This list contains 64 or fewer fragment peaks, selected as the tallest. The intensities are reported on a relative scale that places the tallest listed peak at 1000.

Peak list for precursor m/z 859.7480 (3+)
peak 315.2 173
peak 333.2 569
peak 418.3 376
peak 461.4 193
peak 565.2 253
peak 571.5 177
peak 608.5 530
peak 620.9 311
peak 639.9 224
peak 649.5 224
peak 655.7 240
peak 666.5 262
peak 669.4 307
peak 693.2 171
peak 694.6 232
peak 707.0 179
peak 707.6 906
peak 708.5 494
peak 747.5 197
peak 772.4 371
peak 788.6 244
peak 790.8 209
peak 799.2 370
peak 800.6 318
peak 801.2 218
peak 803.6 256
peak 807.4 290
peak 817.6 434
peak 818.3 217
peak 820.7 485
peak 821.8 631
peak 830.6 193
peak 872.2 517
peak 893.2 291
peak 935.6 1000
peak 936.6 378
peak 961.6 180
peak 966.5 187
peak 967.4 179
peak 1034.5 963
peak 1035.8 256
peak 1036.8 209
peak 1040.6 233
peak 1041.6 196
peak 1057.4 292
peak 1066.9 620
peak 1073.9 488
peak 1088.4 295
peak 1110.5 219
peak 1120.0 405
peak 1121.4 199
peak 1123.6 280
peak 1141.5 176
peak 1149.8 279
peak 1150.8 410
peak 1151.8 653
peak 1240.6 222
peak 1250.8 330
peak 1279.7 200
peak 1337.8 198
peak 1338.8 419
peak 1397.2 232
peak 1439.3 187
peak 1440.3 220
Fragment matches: 935.6 [y8], 707.6 [y6], 1151.8 [y21²⁺], 821.8 [y22³⁺ or b15²⁺], 1066.9 [y19²⁺], 333.2 [b3], 608.5 [y5], 708.5 [y6 isotope], 820.7 [y7], 936.6 [y8 isotope], 772.4 [b14²⁺], 1250.8 [y11], 620.9 [b11²⁺], 669.4 [y12²⁺], 1149.8 [y10], 803.6 [y7-NH3], 1040.6 [b9], 1240.6 [b11], 1337.8 [y12], 1041.6 [b9 isotope], 461.4 [y4], 315.2 [b3-H2O]
Candidate: DC(cam)GIM(ox)DGKM(ox)VTSTDVDIVFSKVK
Probability: 99%
Formula: C108H181N27O39S3
Calculated monoisotopic mass: 2576.2172 Da
Explained intensity: 44%
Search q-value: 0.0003
Protein: Tubulin polymerization promoting protein family member 2 (TPPP2, A0A8D0QLY7)
Observed mass: 2576.222 Da

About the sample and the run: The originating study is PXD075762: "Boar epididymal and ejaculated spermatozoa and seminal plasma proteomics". Species sampled: Sus scrofa domesticus. The study characterises the proteomes of boar epididymal spermatozoa, ejaculated spermatozoa and seminal plasma to identify seminal plasma proteins bound to ejaculated sperm. Pooled samples from several boars were separated by SDS-PAGE into 20 gel bands each, and each band was analysed by nanoLC-MS/MS, in technical triplicate for the sperm samples. Recorded for this sample: strain: Pietrain; material: epididymal spermatozoa; health: mature fertile; fraction: gel band 16; extract: SDS extraction, SDS-PAGE in-gel tryptic digest. Proteins were digested with trypsin. Mass spectrometer LTQ Orbitrap Velos, fragmentation CID. Fragment tolerance: 0.5 m/z.